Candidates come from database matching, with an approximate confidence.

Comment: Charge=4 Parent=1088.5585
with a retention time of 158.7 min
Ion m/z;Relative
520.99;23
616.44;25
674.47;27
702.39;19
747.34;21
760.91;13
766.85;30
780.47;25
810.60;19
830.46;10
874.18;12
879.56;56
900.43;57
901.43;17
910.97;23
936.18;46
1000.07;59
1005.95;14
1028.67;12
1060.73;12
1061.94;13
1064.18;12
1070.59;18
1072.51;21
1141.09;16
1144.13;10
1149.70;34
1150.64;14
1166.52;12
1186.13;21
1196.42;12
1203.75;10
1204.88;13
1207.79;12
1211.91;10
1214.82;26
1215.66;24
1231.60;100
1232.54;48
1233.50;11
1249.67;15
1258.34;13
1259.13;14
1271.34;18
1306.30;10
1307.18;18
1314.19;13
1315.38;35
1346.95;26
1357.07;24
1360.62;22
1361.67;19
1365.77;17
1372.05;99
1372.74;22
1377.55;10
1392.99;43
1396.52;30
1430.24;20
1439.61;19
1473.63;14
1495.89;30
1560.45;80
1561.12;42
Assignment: [TMT6plex]-GDVFVPMESRPDVVLQGNQMSITFLEPAYPTPGHVHR as its M+1 isotope
Assignment confidence: 0.85
Elemental formula: C192[13C]4H302N51[15N]O56S2
Theoretical neutral mass: 4349.1928 Da
Share of listed intensity explained: 57%
Cleavages seen: 18 of 36
Source protein: Laminin subunit alpha-5 (LAMA5, O15230)
Protein's organism: Homo sapiens
Measured neutral mass: 4350.205 Da (M+1 peak)
Peak assignments:
- y11, 1231.60
- b26^2, 1560.45
- b16^2, 1000.07
- y8, 900.43
- b14^2, 879.56
- y11 isotope, 1232.54
- b15^2, 936.18
- b36^3, 1392.99
- b22^2, 1315.38
- b19^2, 1149.70
- b25^2, 1495.89
- y25^2, 1396.52
- b10^2, 674.47
- y24^2, 1346.95
- y11^2, 616.44
- b12^2, 780.47
- y12, 1360.62
- b5, 747.34
- b24-H2O^2, 1430.24
- b24^2, 1439.61
- y6, 702.39
- y12 isotope, 1361.67
- b23^2, 1365.77
- y8 isotope, 901.43
- y13, 1473.63
- b34^3, 1314.19
- b17^2, 1028.67
- b22-H2O^2, 1306.30

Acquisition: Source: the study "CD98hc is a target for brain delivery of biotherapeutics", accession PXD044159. This one is from Homo sapiens. Digestion enzyme: trypsin. Instrument: Orbitrap Fusion (fragmentation by CID). Fragment masses are of low resolution, good to about 0.5 m/z.